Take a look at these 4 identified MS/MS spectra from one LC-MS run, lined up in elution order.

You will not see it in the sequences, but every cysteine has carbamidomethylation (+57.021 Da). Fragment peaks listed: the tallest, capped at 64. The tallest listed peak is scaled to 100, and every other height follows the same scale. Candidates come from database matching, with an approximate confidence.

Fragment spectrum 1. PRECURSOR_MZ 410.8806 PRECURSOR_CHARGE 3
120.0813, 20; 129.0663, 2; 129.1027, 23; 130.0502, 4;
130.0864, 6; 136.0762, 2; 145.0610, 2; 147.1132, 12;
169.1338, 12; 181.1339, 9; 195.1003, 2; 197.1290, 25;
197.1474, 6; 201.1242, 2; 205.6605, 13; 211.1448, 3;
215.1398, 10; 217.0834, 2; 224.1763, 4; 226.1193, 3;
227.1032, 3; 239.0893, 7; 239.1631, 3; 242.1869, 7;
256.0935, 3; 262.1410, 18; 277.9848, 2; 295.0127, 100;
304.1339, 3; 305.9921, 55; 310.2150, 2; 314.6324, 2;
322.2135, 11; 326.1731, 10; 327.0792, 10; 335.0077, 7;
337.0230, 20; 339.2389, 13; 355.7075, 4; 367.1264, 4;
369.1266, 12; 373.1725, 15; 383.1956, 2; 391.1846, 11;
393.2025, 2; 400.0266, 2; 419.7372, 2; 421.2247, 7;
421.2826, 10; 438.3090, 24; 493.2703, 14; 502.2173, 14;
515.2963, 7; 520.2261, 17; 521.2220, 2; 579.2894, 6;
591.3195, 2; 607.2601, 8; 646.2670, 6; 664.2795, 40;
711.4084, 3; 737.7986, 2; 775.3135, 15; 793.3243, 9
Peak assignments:
147.11  y_1 +K
262.14  y_2 +D
391.18  y_3 +E
520.23  y_4 +E
607.26  y_5 +S
304.13  y_5²⁺
664.28  y_6 +G
793.32  y_7 +E
242.19  b_2 +KL
339.24  b_3 +P
438.31  b_4 +V
711.41  b_7 +EGS
129.10  y_1-H2O
130.09  y_1-NH3
373.17  y_3-H2O
502.22  y_4-H2O
646.27  y_6-H2O
775.31  y_7-H2O
224.18  b_2-H2O
322.21  b_3-NH3
421.28  b_4-NH3
211.14  b_4-NH3²⁺
310.22  LPV internal
326.17  PVE internal
383.20  PVEG internal
Proposed sequence: KLPVEGSEEDK
Confidence: firm, 99%
PTMs: none
Monoisotopic mass: 1229.6139 Da
Bond coverage: 9 of 10
Protein: Tryptophan 2,3-dioxygenase (TDO2, P48775)

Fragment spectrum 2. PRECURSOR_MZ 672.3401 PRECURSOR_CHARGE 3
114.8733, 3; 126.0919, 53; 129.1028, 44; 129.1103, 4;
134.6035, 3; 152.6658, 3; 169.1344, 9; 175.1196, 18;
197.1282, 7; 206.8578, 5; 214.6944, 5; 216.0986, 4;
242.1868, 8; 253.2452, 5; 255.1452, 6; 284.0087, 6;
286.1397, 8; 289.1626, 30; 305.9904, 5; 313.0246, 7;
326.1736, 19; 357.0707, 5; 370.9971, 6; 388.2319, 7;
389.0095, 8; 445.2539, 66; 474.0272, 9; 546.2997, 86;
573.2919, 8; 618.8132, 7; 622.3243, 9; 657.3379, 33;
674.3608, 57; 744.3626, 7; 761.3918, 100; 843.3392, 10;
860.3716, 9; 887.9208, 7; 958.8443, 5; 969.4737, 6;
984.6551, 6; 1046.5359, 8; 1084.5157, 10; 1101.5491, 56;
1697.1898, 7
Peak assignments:
175.12  y_1 +R
289.16  y_2 +N
388.23  y_3 +V
445.25  y_4 +G
546.30  y_5 +T
674.36  y_6 +Q
761.39  y_7 +S
1046.54  y_9 +DK[+42.0106]
242.19  b_2 +KL
1084.52  b_10
657.34  y_6-NH3
744.36  y_7-NH3
618.81  b_11-H2O²⁺
169.13  PV-CO internal
197.13  PV internal
216.10  SQ internal
286.14  DK[+42.0106] internal
326.17  PVE internal
126.09  imm. K(ac)-NH3
Proposed sequence: KLPVEGSEEDK[+42.0106]SQTGVNR
Confidence: firm, 98%
PTMs: acetylation on K11
Monoisotopic mass: 2013.9967 Da
Bond coverage: 10 of 17
Protein: Tryptophan 2,3-dioxygenase (TDO2, P48775)

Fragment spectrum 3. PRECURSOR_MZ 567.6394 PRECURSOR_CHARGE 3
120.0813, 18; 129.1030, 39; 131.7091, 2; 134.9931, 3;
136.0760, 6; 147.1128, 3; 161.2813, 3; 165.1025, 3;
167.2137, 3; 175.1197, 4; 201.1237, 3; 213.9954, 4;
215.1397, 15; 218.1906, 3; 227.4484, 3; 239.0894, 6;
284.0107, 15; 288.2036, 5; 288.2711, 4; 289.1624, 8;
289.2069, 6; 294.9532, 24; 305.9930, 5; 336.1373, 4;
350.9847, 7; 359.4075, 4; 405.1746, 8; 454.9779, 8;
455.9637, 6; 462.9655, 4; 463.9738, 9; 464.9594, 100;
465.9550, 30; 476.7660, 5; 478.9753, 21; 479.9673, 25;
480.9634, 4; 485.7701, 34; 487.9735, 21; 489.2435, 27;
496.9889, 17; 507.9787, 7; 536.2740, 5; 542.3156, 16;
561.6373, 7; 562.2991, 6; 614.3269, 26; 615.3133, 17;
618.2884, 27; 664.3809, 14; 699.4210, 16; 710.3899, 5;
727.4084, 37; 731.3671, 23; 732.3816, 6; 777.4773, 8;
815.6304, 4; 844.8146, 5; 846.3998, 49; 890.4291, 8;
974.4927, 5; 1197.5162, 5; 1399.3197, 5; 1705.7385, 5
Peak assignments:
175.12  y_1 +R
289.16  y_2 +N
489.24  y_4 +AE
618.29  y_5 +E
731.37  y_6 +L
846.40  y_7 +D
974.49  y_8 +K
614.33  b_5
727.41  b_6 +L
485.77  b_8²⁺ +KD
542.32  b_9²⁺ +L
710.39  b_6-NH3
476.77  b_8-H2O²⁺
699.42  a_6
561.64  prec-H2O³⁺
Proposed sequence: LRESQLKDLEAENR
Confidence: firm, 99%
PTMs: none
Monoisotopic mass: 1699.8853 Da
Bond coverage: 8 of 13
Protein: RUN domain-containing protein 3A (RUNDC3A, Q59EK9)

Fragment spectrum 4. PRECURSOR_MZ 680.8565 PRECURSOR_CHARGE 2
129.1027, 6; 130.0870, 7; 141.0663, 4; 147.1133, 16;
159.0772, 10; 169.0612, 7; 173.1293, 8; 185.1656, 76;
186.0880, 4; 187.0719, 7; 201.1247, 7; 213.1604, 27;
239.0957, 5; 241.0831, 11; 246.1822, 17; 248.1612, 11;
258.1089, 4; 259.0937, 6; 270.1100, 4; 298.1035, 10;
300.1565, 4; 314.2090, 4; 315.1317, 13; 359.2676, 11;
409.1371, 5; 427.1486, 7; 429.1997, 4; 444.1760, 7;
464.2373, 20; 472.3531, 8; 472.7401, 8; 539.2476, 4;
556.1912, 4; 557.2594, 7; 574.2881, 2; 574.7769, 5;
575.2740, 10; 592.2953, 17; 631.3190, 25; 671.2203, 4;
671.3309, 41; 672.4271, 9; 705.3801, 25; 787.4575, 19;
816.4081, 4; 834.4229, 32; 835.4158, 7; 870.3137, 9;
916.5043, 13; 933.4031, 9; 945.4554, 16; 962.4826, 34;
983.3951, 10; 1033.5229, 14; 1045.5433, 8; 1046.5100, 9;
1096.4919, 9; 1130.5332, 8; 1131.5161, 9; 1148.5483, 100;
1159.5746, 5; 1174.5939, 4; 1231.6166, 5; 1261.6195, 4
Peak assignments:
147.11  y_1 +K
248.16  y_2 +T
464.24  y_4 +SE
592.30  y_5 +Q
705.38  y_6 +L
834.42  y_7 +E
962.48  y_8 +Q
1033.52  y_9 +A
1148.55  y_10 +N[+0.9840]
574.78  y_10²⁺
1261.62  y_11 +L
631.32  y_11²⁺
213.16  b_2 +VL
129.10  y_1-H2O
130.09  y_1-NH3
574.29  y_5-H2O
575.27  y_5-NH3
816.41  y_7-H2O
945.46  y_8-NH3
472.74  y_8-H2O²⁺
1130.53  y_10-H2O
1131.52  y_10-NH3
185.17  a_2
159.08  N[+0.9840]A-CO internal
187.07  N[+0.9840]A internal
258.11  QE internal
300.16  LN[+0.9840]A internal
315.13  N[+0.9840]AQ internal
444.18  N[+0.9840]AQE internal
Proposed sequence: VLN[+0.9840]AQELQSETK
Confidence: firm, 99%
PTMs: deamidation on N3
Monoisotopic mass: 1359.6882 Da
Bond coverage: 10 of 11
Protein: Tryptophan 2,3-dioxygenase (TDO2, P48775)

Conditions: The sample analysed here came from Homo sapiens. Enzymatic digestion was performed using trypsin. Spectra were acquired by HCD fragmentation.